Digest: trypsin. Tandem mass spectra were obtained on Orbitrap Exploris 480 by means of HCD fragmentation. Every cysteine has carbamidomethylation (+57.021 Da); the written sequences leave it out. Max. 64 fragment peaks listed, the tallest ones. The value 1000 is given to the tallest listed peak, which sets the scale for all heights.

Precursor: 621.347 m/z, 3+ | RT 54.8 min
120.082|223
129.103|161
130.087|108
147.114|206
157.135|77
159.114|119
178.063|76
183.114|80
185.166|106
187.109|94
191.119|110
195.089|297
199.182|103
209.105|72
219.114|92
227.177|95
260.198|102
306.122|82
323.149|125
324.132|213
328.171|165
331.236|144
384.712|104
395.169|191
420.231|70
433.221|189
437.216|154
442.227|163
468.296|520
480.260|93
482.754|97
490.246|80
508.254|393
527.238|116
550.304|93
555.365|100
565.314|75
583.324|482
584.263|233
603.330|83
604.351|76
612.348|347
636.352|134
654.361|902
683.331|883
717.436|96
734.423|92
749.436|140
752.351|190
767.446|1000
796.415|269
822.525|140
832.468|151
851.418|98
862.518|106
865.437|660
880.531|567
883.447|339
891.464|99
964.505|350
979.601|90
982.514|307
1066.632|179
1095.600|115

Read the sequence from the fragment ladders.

The precursor has m/z 621.347 and charge 3+, which gives a neutral mass of 1861.019 Da.

Beginning at water plus a proton (19.018), read the y ions from the C-terminus:
y1 147.114: +128.096 = K
y2 260.198: +113.084 = L/I
y3 331.236: +71.038 = A
y4 468.296: +137.060 = H
y5 583.324: +115.028 = a gap consistent with D
y6 654.361: +71.037 = A
y7 767.446: +113.085 = L/I
y8 880.531: +113.085 = L/I
y9 979.601: +99.070 = V
y10 1066.632: +87.031 = S
Remaining mass between the last y ion and MH+: 795.39 = a stretch that the mass alone does not identify

The b series goes from the N-terminus, and its starting value is a proton (1.007):
b2 195.089: +194.082 = tentatively G + H, order unknown
b3 323.149: +128.060 = Q
b5 527.238: +204.089 = tentatively F + G, order unknown
b6 584.263: +57.025 = G
b7 683.331: +99.068 = V
b8 796.415: +113.084 = L/I
b9 883.447: +87.032 = S
b10 982.514: +99.067 = V
b11 1095.600: +113.086 = L/I

From these steps alone: <194.082>Q<204.089>GVLSVLLA<115.028>HALK. Leu and Ile weigh the same, so both are written L.

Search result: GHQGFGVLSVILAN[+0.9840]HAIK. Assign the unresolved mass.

Gap 194.082 -> GH (194.080)
Gap 204.089 -> GF (204.090)
Gap 115.028 -> N[+0.9840] (115.027)
The peptide's calculated mass is 1861.021 Da.

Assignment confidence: 99%
Ion assignments: 767.446 = y7; 654.361 = y6; 683.331 = b7; 865.437 = b9-H2O; 880.531 = y8; 468.296 = y4; 583.324 = y5; 964.505 = b10-H2O; 883.447 = b9; 982.514 = b10; 195.089 = b2; 796.415 = b8; 584.263 = b6; 120.082 = imm F; 324.132 = int. AN[+0.9840]H; 147.114 = y1; 395.169 = int. AN[+0.9840]HA; 433.221 = b9-H2O++; 1066.632 = y10; 442.227 = b9++; 129.103 = y1-H2O; 437.216 = int. LAN[+0.9840]H; 331.236 = y3; 323.149 = b3; 159.114 = int. SV-CO; 527.238 = b5; 1095.600 = b11; 130.087 = y1-NH3; 199.182 = int. IL-CO; 260.198 = y2; 482.754 = b10-H2O++; 227.177 = int. IL; 187.109 = int. SV; 979.601 = y9; 306.122 = b3-NH3; 209.105 = int. HA